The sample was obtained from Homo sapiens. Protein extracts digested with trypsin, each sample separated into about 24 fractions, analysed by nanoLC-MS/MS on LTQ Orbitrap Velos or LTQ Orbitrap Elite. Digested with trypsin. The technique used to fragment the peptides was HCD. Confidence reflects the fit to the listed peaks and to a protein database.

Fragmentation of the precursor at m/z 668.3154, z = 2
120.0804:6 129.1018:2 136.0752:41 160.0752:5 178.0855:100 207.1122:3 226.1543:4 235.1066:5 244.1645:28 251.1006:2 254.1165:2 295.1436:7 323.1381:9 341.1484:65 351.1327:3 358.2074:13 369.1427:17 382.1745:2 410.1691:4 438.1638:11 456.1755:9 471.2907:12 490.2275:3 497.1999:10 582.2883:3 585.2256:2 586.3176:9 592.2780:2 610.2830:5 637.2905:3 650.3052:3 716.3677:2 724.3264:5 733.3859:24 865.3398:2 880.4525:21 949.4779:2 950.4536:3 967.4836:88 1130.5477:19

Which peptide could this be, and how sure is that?
[Acetyl]-YYSFFDLNPK
Confidence in the match: 99%
Runners-up: -

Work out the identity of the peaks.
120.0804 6 F immonium
129.1018 2 y1-H2O+
136.0752 41 Y immonium
160.0752 5 unassigned
178.0855 100 a1+
207.1122 3 internal SF-CO
226.1543 4 y2-H2O+
235.1066 5 internal SF
244.1645 28 y2+
251.1006 2 internal YS
254.1165 2 unassigned
295.1436 7 internal FF
323.1381 9 unassigned
341.1484 65 a2+
351.1327 3 b2-H2O+
358.2074 13 y3+
369.1427 17 b2+
382.1745 2 internal SFF
410.1691 4 internal FFD
438.1638 11 b3-H2O+
456.1755 9 b3+
471.2907 12 y4+
490.2275 3 internal FDLN
497.1999 10 internal SFFD
582.2883 3 unassigned
585.2256 2 unassigned
586.3176 9 y5+
592.2780 2 unassigned
610.2830 5 unassigned
637.2905 3 unassigned
650.3052 3 unassigned
716.3677 2 unassigned
724.3264 5 unassigned
733.3859 24 y6+
865.3398 2 b6+
880.4525 21 y7+
949.4779 2 y8-H2O+
950.4536 3 y8-NH3+
967.4836 88 y8+
1130.5477 19 y9+

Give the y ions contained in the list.
y2, y3, y4, y5, y6, y7, y8 and y9.

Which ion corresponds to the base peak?
The ion a1+ gives the peak at m/z 178.0855; it corresponds to the first residue (Y), charge 1+, minus CO.

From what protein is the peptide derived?
Fermitin family homolog 1 (FERMT1, Q9BQL6), residues 274 to 283; the same sequence is also encoded elsewhere (other genes: 1).

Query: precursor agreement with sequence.
Theoretical m/z = 668.3164, thus error = -1.5 ppm.